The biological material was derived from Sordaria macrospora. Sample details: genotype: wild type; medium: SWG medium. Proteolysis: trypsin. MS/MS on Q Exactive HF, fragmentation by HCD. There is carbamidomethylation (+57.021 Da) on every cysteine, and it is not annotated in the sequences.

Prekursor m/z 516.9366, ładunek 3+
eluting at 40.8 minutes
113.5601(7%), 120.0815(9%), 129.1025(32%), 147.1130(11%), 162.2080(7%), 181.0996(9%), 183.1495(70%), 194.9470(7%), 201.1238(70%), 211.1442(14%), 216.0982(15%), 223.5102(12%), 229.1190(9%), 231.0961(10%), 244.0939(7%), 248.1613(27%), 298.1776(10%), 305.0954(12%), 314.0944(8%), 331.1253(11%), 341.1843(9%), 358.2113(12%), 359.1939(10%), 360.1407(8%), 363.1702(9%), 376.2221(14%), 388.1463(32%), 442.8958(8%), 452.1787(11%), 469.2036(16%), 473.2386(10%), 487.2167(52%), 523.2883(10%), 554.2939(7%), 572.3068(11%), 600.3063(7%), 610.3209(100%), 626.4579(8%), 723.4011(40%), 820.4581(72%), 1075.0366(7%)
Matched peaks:
mz,ion
147.1130,y1
248.1613,y2
376.2221,y3
523.2883,y4
610.3209,y5
723.4011,y6
820.4581,y7
487.2167,b5
600.3063,b6
358.2113,y3-H2O
359.1939,y3-NH3
469.2036,b5-H2O
129.1025,a2
572.3068,a6
183.1495,int. PL-CO
201.1238,int. LS
211.1442,int. PL
216.0982,int. SQ
229.1190,int. DI
244.0939,int. QD
298.1776,int. PLS
331.1253,int. SQD
363.1702,int. SFQ
388.1463,int. GSQD
120.0815,imm. F
Suggested sequence: VGSQDIEPLSFQTK
Posterior probability: 99%
Modifications: none
Elemental formula: C68H109N17O24
Share of listed intensity explained: 83%
Bonds covered: 9 of 13
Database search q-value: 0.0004
Order not shown by the fragments: V1-D5